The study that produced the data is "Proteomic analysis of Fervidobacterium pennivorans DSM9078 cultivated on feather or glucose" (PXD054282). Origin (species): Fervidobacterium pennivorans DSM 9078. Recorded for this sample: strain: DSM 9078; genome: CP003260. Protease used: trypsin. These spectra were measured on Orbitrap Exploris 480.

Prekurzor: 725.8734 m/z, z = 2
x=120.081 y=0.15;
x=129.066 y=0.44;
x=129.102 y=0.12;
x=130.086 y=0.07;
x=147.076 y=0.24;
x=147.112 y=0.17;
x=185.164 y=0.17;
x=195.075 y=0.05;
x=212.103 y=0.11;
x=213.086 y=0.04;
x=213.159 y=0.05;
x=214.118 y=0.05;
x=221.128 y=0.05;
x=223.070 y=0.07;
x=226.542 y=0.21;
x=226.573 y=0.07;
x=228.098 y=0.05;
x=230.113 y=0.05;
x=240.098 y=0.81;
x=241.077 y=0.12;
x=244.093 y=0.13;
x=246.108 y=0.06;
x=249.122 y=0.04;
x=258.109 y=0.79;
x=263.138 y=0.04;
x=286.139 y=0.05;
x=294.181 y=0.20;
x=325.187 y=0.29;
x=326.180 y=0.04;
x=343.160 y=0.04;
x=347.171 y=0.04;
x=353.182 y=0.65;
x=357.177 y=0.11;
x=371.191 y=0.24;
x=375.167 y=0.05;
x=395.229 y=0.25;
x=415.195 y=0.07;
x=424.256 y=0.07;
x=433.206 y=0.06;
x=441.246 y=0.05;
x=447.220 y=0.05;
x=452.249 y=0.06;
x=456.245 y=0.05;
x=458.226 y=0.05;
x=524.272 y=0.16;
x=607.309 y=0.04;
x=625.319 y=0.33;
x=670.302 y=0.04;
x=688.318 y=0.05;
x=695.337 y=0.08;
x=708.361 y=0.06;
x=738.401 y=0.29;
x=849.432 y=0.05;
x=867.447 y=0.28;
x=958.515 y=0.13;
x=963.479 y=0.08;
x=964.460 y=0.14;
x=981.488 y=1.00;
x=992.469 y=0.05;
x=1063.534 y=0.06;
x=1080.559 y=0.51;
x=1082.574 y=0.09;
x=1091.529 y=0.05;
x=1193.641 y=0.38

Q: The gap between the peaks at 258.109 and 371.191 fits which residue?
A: The interval measures 113.082 and matches leucine or isoleucine (L/I), residue mass 113.084.

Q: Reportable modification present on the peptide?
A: No reportable modification.

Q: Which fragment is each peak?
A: y1 at 147.112; y2 at 294.181; y3 at 395.229; y4 at 524.272; y5 at 625.319; y6 at 738.401; y7 at 867.447; y8 at 981.488; y9 at 1080.559; y10 at 1193.641; b2 at 258.109; b3 at 371.191; y1-H2O at 129.102; y1-NH3 at 130.086; y5-H2O at 607.309; y7-H2O at 849.432; y8-H2O at 963.479; y8-NH3 at 964.460; y9-NH3 at 1063.534; b2-H2O at 240.098; b3-H2O at 353.182; b4-H2O at 452.249; b6-H2O at 695.337; a2 at 230.113; internal-LV-CO at 185.164; internal-LV at 213.159; internal-VN at 214.118; internal-TF-CO at 221.128; internal-NE at 244.093; internal-TF at 249.122; internal-VNE at 343.160; internal-NEL at 357.177; internal-LVNE at 456.245; internal-NELT at 458.226; immonium F at 120.081

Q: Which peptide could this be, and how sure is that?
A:
  EQLVNELTETFK 99%

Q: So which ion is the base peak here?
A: m/z 981.488 corresponds to y8, i.e. the last 8 residues (NELTETFK), charge 1+.